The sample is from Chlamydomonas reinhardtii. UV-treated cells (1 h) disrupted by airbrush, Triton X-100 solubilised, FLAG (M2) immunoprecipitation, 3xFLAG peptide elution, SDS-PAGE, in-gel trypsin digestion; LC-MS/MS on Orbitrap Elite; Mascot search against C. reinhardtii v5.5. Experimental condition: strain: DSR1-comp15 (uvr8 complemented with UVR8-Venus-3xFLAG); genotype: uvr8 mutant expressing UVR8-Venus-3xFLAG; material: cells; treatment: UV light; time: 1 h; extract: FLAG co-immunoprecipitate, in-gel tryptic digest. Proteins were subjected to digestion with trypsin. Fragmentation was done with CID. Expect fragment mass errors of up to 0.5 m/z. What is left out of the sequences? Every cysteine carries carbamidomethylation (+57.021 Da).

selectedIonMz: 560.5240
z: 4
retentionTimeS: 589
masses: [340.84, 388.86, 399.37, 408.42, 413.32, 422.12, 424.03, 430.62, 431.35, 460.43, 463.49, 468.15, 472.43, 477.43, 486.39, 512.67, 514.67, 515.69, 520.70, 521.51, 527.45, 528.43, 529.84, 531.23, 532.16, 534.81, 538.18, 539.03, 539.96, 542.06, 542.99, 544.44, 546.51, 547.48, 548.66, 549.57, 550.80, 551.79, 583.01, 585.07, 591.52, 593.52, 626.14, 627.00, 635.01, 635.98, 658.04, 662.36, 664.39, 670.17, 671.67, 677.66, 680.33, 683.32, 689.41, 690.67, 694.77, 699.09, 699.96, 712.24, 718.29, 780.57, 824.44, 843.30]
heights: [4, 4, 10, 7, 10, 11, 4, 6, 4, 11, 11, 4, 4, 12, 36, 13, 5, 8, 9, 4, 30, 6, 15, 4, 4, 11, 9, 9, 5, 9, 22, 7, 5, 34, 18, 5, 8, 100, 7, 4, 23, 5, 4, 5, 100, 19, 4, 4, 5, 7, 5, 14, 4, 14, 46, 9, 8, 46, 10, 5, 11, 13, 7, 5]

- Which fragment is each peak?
  399.37 y6²⁺; 422.12 b8²⁺; 463.49 y7²⁺; 477.43 b9-H2O²⁺; 486.39 b9²⁺; 520.70 b10-H2O²⁺ or y12³⁺; 527.45 y8²⁺; 529.84 b10²⁺; 591.52 y9²⁺; 635.01 y10²⁺; 680.33 b7; 689.41 y17³⁺ or b18³⁺; 699.09 y11²⁺; 718.29 y18³⁺; 780.57 y12²⁺; 843.30 b8

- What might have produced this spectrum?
  SSGHHSSYQSQQQQPQRLR - 99%

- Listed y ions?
  y6, y7, y8, y9, y10, y11, y12 and y18.

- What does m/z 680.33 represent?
  m/z 680.33 is labelled b7, which refers to the first 7 residues (SSGHHSS), charge 1+.